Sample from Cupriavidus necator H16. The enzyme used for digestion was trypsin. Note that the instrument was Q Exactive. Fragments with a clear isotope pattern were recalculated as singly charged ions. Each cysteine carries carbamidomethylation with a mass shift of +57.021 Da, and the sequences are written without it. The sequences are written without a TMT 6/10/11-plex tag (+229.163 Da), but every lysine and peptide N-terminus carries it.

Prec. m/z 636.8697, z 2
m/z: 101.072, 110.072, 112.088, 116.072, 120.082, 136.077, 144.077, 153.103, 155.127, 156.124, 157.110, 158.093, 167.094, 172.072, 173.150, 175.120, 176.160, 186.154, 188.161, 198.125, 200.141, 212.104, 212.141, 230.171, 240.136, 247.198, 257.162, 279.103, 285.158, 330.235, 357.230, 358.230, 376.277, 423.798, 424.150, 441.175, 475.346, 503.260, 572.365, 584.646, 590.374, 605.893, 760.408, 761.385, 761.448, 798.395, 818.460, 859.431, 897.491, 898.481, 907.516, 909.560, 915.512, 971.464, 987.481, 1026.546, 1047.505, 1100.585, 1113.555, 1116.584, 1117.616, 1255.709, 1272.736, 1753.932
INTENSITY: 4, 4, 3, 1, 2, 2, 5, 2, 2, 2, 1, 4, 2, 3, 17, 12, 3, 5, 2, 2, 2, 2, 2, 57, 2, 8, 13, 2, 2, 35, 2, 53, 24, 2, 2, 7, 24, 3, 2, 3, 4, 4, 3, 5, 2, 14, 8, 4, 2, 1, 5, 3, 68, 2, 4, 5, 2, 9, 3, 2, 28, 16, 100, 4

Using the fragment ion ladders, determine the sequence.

Precursor record: m/z 636.8697 | charge 2+ | neutral mass 1271.725 Da.

y series, read from the C-terminus, beginning at water plus a proton (19.018):
y1 376.277: +357.259 = K(+229.16)
y2 475.346: +99.069 = V
y3 590.374: +115.028 = D
y? 818.460: +228.086 = a gap (could be M + P, or N + N, in either order)
y? 915.512: +97.052 = P
Interval from the last y ion to the full peptide (MH+): 357.22 = Q with the terminal +229.16

We read the b series from the N-terminus, starting from a proton (1.007):
b1 358.230: +357.223 = Q with the terminal +229.16
b? 798.395: +440.165 = a gap that this step does not resolve
End of the b ladder to MH+ - H2O: 456.33 = a gap (could be K(+229.16) + V, in either order)

These steps get as far as QP[gap 228.086]DVK, leaving the gaps open.

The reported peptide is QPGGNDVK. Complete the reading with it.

Gap 228.086 -> GGN (228.086)
Peptide mass: 1271.724 Da (calculated).

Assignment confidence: high, 99%
Identified fragments:
m/z 1272.736: p
m/z 915.512: y7
m/z 230.171: cleaved tag
m/z 358.230: b1
m/z 330.235: a1
m/z 475.346: y2
m/z 376.277: y1
m/z 798.395: b6
m/z 818.460: y6
m/z 441.175: int(PGGND)
m/z 101.072: imm(Q)
m/z 590.374: y3
m/z 572.365: y3-H2O
m/z 212.104: int(PGG)
m/z 898.481: y7-NH3